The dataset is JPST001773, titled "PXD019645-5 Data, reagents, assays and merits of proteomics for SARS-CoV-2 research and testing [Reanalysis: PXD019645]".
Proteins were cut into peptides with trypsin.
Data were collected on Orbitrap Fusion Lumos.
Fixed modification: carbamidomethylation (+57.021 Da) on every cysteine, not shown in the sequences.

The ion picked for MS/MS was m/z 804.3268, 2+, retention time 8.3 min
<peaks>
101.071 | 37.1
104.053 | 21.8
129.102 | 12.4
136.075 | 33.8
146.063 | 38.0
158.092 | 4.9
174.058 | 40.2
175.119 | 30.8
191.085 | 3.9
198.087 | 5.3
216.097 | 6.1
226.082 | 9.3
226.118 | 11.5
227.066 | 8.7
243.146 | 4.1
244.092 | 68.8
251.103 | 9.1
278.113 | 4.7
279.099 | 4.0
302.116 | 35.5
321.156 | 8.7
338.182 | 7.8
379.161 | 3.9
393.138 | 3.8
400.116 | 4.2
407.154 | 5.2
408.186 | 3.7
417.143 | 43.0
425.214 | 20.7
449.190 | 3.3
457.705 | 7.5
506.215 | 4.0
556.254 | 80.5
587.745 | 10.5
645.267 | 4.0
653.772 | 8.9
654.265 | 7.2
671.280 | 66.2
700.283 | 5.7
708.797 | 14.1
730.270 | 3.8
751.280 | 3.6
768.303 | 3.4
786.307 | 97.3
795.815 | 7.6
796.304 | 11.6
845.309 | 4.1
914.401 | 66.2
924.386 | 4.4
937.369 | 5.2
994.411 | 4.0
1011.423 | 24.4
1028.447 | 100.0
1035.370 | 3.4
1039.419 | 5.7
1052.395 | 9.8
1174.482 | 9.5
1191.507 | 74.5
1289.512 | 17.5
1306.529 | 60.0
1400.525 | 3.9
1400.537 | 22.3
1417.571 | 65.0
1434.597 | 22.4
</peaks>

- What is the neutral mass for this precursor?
  Multiplying (m/z − 1.00728) by 2 gives a neutral mass of 1606.639 Da.

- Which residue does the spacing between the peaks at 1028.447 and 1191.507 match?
  They sit 163.060 apart, and that matches tyrosine (Y) (residue mass 163.063).

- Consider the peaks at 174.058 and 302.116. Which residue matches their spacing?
  The two peaks differ by 128.058; this matches glutamine (Q), residue mass 128.059.

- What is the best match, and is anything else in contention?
  (+42.01)-MQDYNKDDMSYR
Confidence: 0.99

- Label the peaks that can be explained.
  {"101.071": "immonium Q", "104.053": "immonium M", "136.075": "immonium Y", "146.063": "a1", "158.092": "y1-NH3", "174.058": "b1", "175.119": "y1", "216.097": "internal QD-CO", "243.146": "internal NK", "244.092": "internal QD", "251.103": "internal SY", "278.113": "internal YN", "279.099": "internal DY", "302.116": "b2", "321.156": "y2-NH3", "338.182": "y2", "393.138": "internal DYN", "400.116": "b3-NH3", "407.154": "internal QDY", "408.186": "y3-NH3", "417.143": "b3", "425.214": "y3", "449.190": "y7-NH3²⁺", "457.705": "y7²⁺", "506.215": "y8-NH3²⁺", "556.254": "y4", "587.745": "y9-NH3²⁺", "653.772": "y10²⁺", "671.280": "y5", "708.797": "y11-H2O²⁺", "768.303": "y6-H2O", "786.307": "y6", "795.815": "parent-NH3²⁺", "914.401": "y7", "937.369": "b7", "1011.423": "y8-NH3", "1028.447": "y8", "1035.370": "b8-NH3", "1052.395": "b8", "1174.482": "y9-NH3", "1191.507": "y9", "1289.512": "y10-NH3", "1306.529": "y10", "1417.571": "y11-NH3", "1434.597": "y11"}

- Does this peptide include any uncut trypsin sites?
  1, namely after K6.